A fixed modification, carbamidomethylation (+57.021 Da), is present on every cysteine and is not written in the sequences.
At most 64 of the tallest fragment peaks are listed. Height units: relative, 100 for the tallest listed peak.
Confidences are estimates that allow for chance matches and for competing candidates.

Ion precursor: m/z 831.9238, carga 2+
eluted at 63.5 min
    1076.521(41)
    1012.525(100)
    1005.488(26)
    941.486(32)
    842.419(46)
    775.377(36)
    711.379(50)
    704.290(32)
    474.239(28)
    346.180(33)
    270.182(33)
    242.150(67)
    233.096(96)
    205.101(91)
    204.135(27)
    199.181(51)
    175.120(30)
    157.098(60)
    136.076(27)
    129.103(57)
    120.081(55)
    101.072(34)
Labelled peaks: 1012.525 (y9-CH4SO); 233.096 (b2); 205.101 (a2); 711.379 (y6-CH4SO); 842.419 (y7-CH4SO); 1076.521 (y9); 775.377 (y6); 101.072 (immonium Q); 346.180 (b3); 941.486 (y8-CH4SO); 175.120 (y1); 474.239 (b4); 1005.488 (y8)
Call: TMLQIAVMPM(ox)LNER - 0.98
PTMs: oxidation on M10; Formula: C70H123N19O21S3; Theoretical neutral mass: 1661.8303 Da; Mass error: +1.6 ppm; Intensity explained: 61%; Backbone bonds with an ion: 7 of 13; Protein match: Phospholipid transfer protein (PLTP, F7CR03); Residues whose order the peaks leave open: T1-M2, V7-M8, P9-E13

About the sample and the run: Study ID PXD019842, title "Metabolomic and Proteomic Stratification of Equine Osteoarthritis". Species of origin: Equus caballus. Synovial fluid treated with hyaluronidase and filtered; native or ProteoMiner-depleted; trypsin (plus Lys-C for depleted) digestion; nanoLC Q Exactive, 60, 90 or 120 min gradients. Proteins were proteolysed with trypsin. Tandem mass spectra were obtained on Q Exactive.